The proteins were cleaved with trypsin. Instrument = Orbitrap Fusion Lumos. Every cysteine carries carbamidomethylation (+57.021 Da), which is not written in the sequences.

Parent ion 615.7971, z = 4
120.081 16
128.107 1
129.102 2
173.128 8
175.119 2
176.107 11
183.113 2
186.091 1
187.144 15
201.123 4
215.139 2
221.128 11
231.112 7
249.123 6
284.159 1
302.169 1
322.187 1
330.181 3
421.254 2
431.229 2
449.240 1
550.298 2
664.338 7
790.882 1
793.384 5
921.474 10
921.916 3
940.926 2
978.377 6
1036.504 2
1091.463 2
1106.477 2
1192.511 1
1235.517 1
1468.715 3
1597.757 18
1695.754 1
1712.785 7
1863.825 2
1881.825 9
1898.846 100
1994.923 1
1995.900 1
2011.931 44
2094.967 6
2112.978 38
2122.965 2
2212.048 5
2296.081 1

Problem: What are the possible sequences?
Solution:
* FTVTIGEDEREFDKENEVFR (0.99)

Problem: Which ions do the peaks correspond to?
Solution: 120.081 -> imm F, 173.128 -> int. TV-CO, 175.119 -> y1, 183.113 -> int. TV-H2O, 187.144 -> int. TI-CO, 201.123 -> int. TV, 215.139 -> int. TI, 221.128 -> a2, 231.112 -> b2-H2O, 249.123 -> b2, 284.159 -> int. TVT-H2O, 302.169 -> int. TVT, 322.187 -> y2, 330.181 -> b3-H2O, 421.254 -> y3, 431.229 -> b4-H2O, 449.240 -> b4, 550.298 -> y4, 664.338 -> y5, 793.384 -> y6, 921.474 -> y7, 940.926 -> y15-H2O++, 1036.504 -> y8, 1468.715 -> y11, 1597.757 -> y12, 1695.754 -> y13-NH3, 1712.785 -> y13, 1881.825 -> y15-NH3, 1898.846 -> y15, 2011.931 -> y16, 2094.967 -> y17-H2O, 2112.978 -> y17, 2212.048 -> y18, 2296.081 -> y19-NH3

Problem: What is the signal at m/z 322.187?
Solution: That's y2 at m/z 322.187, in other words the last 2 residues (FR), charge 1+.

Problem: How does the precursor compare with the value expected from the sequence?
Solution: Theoretical m/z 615.7974; mass error -0.5 ppm.

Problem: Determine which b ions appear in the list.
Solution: b2 and b4.